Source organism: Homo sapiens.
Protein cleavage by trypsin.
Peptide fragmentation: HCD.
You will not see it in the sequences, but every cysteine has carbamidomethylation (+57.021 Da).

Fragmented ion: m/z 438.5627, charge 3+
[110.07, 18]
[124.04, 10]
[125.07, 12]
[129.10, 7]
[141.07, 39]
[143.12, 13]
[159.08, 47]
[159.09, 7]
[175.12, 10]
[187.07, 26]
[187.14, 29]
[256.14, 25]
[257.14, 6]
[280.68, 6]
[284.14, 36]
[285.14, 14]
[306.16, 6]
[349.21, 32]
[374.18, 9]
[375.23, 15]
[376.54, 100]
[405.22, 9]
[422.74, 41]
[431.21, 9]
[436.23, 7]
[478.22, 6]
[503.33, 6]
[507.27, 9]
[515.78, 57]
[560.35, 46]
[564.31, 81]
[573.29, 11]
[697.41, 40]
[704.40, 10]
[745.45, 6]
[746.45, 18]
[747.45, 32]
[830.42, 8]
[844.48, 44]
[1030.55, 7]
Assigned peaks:
175.12	y_1+ +R
375.23	y_3+ +LS
503.33	y_4+ +K
560.35	y_5+ +G
280.68	y_5++
697.41	y_6+ +H
349.21	y_6++
844.48	y_7+ +F
422.74	y_7++
1030.55	y_8+ +W
515.78	y_8++
564.31	y_9++ +P
376.54	y_9+++
187.07	b_2+ +GE
507.27	y_8-NH3++
159.08	a_2+
256.14	internal PW-CO
284.14	internal PW
431.21	internal PWF
110.07	imm. H
159.09	imm. W
Peptide candidates: {"GEPWFHGKLSR": 0.99}
Backbone bonds with an ion: 8 of 10
Protein's organism: Homo sapiens
Observed mass: 1312.666 Da
Residues whose order the peaks leave open: G1-E2, L9-S10